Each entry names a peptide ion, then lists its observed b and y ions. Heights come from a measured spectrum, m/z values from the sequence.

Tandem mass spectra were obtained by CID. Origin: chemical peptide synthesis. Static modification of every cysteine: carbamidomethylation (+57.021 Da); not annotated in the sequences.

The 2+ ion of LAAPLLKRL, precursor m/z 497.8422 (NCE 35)
<pre>
185.128=17 "b2"
256.166=9 "b3"
288.203=4 "y2"
321.737=3 "y5^2+"
353.218=2 "b4"
370.263=100 "y6^2+"
405.782=87 "y7^2+"
416.298=7 "y3"
432.295=41 "b8^2+"
441.300=65 "y8^2+"
466.302=6 "b5"
529.382=12 "y4"
579.386=3 "b6"
642.466=6 "y5"
739.519=46 "y6"
810.556=11 "y7"
863.583=3 "b8"
881.593=4 "y8"
</pre>

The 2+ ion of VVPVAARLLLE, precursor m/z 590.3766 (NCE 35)
<pre>
199.144=2 "b2"
261.145=12 "y2"
460.308=4 "b9^2+"
466.302=1 "b5"
487.313=1 "y4"
491.308=100 "y9^2+"
516.850=22 "b10^2+"
693.441=2 "b7"
714.451=2 "y6"
785.488=3 "y7"
806.525=3 "b8"
919.609=22 "b9"
981.609=8 "y9"
1032.693=3 "b10"
</pre>

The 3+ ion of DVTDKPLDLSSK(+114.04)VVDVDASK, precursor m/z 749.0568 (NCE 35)
<pre>
215.103=3 "b2"
234.145=3 "y2"
305.182=13 "y3"
316.150=3 "b3"
317.656=1 "y6^2+"
328.666=1 "b6^2+"
367.190=2 "y7^2+"
385.208=1 "b7^2+"
416.724=5 "y8^2+"
420.209=18 "y4"
431.177=13 "b4"
442.722=2 "b8^2+"
499.264=4 "b9^2+"
519.277=31 "y5"
537.793=18 "y9^2+"
542.780=4 "b10^2+"
559.272=8 "b5"
581.309=24 "y10^2+"
586.296=7 "b11^2+"
624.825=24 "y11^2+"
634.304=58 "y6"
656.325=9 "b6"
681.367=66 "y12^2+"
707.365=15 "b12^2+"
733.373=100 "y7"
738.881=9 "y13^2+"
756.899=6 "b13^2+"
769.409=15 "b7"
795.423=4 "y14^2+"
806.433=4 "b14^2+"
832.441=83 "y8"
843.949=21 "y15^2+"
863.947=20 "b15^2+"
884.436=51 "b8"
907.997=25 "y16^2+"
913.481=18 "b16^2+"
965.510=11 "y17^2+"
970.994=7 "b17^2+"
997.520=39 "b9"
1006.513=11 "b18^2+"
1016.034=35 "y18^2+"
1050.029=11 "b19^2+"
1065.568=1 "y19^2+"
1074.579=9 "y9"
1084.552=22 "b10"
1161.611=8 "y10"
1171.584=12 "b11"
1248.643=3 "y11"
1361.727=1 "y12"
1512.790=1 "b13"
</pre>

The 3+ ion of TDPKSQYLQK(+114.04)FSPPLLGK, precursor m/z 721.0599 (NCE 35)
<pre>
317.218=7 "y3"
527.355=7 "y5"
529.262=21 "b5"
550.827=43 "y9^2+"
614.856=29 "y10^2+"
624.408=100 "y6"
652.336=43 "b10^2+"
657.320=14 "b6"
671.398=21 "y11^2+"
711.440=93 "y7"
752.930=7 "y12^2+"
769.386=36 "b12^2+"
820.384=14 "b7"
858.508=79 "y8"
860.475=29 "y14^2+"
922.981=21 "b15^2+"
924.523=7 "y15^2+"
933.468=21 "b8"
973.049=79 "y16^2+"
979.523=7 "b16^2+"
1008.033=14 "b17^2+"
1061.526=21 "b9"
1100.646=14 "y9"
</pre>

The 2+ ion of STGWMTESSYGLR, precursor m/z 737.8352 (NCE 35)
<pre>
246.108=1 "b3"
288.203=5 "y2"
345.224=19 "y3"
432.188=20 "b4"
508.288=26 "y4"
522.245=4 "y9^2+"
563.228=24 "b5"
595.320=29 "y5"
615.285=12 "y10^2+"
643.795=20 "y11^2+"
664.276=11 "b6"
682.352=63 "y6"
694.319=13 "y12^2+"
793.319=15 "b7"
811.394=44 "y7"
880.351=7 "b8"
912.442=100 "y8"
967.383=8 "b9"
1043.483=91 "y9"
1130.446=11 "b10"
1187.467=4 "b11"
1229.562=5 "y10"
1286.583=12 "y11"
1300.551=7 "b12"
</pre>

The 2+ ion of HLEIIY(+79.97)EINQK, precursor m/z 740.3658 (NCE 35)
<pre>
251.150=49 "b2"
275.171=4 "y2"
303.684=4 "b5^2+"
316.174=4 "y5^2+"
380.193=21 "b3"
389.214=21 "y3"
425.199=5 "b6^2+"
437.689=3 "y6^2+"
489.720=5 "b7^2+"
493.277=46 "b4"
494.231=7 "y7^2+"
502.298=30 "y4"
546.262=7 "b8^2+"
550.773=5 "y8^2+"
603.284=10 "b9^2+"
606.361=42 "b5"
615.294=11 "y9^2+"
631.341=21 "y5"
667.313=27 "b10^2+"
671.836=25 "y10^2+"
849.391=19 "b6"
874.371=61 "y6"
978.433=41 "b7"
987.455=90 "y7"
1091.517=38 "b8"
1100.539=89 "y8"
1205.560=19 "b9"
1229.581=100 "y9"
1333.619=16 "b10"
1342.665=19 "y10"
</pre>